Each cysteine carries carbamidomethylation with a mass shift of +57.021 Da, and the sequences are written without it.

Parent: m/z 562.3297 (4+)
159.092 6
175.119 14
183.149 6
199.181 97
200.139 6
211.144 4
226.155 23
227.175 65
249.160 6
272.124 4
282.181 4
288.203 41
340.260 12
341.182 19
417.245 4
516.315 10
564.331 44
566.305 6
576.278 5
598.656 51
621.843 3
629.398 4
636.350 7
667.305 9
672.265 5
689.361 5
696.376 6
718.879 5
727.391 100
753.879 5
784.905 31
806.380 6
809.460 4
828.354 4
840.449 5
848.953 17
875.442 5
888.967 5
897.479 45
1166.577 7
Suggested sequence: ILLLPKDPNDERNVIVEIR
Probability correct: 0.99
Modified residues: none
Elemental formula: C100H172N28O30
Calculated mass: 2245.2794 Da
Bonds covered: 13 of 18
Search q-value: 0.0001
From protein: Peptide chain release factor 1 (prfA, A3DIL4)
Location: 97-115
Taxon: Acetivibrio thermocellus
Measured neutral mass: 2245.290 Da
Fragment matches: 175.119 = y1 | 288.203 = y2 | 417.245 = y3 | 516.315 = y4 | 629.398 = y5 | 564.331 = y9++ | 621.843 = y10++ | 727.391 = y12++ | 784.905 = y13++ | 848.953 = y14++ | 566.305 = y14+++ | 897.479 = y15++ | 598.656 = y15+++ | 636.350 = y16+++ | 227.175 = b2 | 340.260 = b3 | 718.879 = y12-NH3++ | 888.967 = y15-NH3++ | 199.181 = a2 | 183.149 = int. LP-CO | 211.144 = int. LP | 226.155 = int. PK | 341.182 = int. PKD | 667.305 = int. PKDPND
Likely co-fragmented peptide: GLRPANSIWLWGEGK, charge 3, m/z 561.97; its peaks: 576.278 = y5 | 689.361 = y6 | 696.376 = b7 | 809.460 = b8 | 875.442 = y7

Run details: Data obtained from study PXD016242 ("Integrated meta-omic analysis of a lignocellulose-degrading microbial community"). The sample: organism: SEM1b microbial consortium (Ruminiclostridium thermocellum, Coprothermobacter proteolyticus, Methanothermobacter thermautotrophicus and others); material: cells from culture; medium: spruce cellulose medium; time: 23 h. The peptides result from digestion with trypsin. MS/MS on Q Exactive, fragmentation by HCD.